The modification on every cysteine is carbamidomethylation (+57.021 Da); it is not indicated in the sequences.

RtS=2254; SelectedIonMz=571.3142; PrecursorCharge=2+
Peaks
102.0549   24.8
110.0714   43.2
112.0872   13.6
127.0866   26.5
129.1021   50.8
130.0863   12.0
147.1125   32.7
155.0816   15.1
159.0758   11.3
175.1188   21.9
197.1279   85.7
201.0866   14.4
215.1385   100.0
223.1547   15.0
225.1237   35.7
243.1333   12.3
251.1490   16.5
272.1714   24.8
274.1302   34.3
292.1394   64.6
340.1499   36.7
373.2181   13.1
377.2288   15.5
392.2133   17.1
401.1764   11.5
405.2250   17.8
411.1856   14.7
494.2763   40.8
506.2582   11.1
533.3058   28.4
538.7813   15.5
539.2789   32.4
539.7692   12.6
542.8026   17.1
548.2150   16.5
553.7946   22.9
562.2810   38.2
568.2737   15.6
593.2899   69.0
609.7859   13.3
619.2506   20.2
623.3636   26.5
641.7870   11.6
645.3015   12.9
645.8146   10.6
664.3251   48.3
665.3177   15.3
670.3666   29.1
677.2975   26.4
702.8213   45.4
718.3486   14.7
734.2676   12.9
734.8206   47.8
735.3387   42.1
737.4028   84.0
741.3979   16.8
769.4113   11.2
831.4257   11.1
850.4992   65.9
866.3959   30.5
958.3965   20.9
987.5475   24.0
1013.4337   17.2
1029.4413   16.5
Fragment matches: 175.12 = y1, 272.17 = y2, 373.22 = y3, 623.36 = y5, 737.40 = y6, 850.50 = y7, 987.55 = y8, 494.28 = y8^2, 542.80 = y9^2, 155.08 = b2, 292.14 = b3, 405.23 = b4, 769.41 = b7, 274.13 = b3-H2O, 127.09 = a2, 377.23 = a4, 110.07 = imm. H, 112.09 = imm. R-NH3
Likeliest peptide: GPHINHLTPR
Confidence in the match: 0.99
Molecular formula: C50H80N18O13
Calculated mass: 1140.6152 Da
Precursor mass error: -1.2 ppm
Share of listed intensity explained: 32%
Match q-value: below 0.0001
Neutral mass: 1140.614 Da
Residues whose order the peaks leave open: H6-L7
Another precursor seems to contribute: ELDAM(+15.99)REDAASNSGTK (3+), giving 147.11 = y1, 243.13 = b2, 392.21 = y4, 506.26 = y5, 593.29 = y6, 664.33 = y7

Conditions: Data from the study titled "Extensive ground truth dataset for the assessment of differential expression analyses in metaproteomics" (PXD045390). The protein sample was treated with trypsin for digestion. Precursors were fragmented using HCD; instrument: Orbitrap Exploris 480.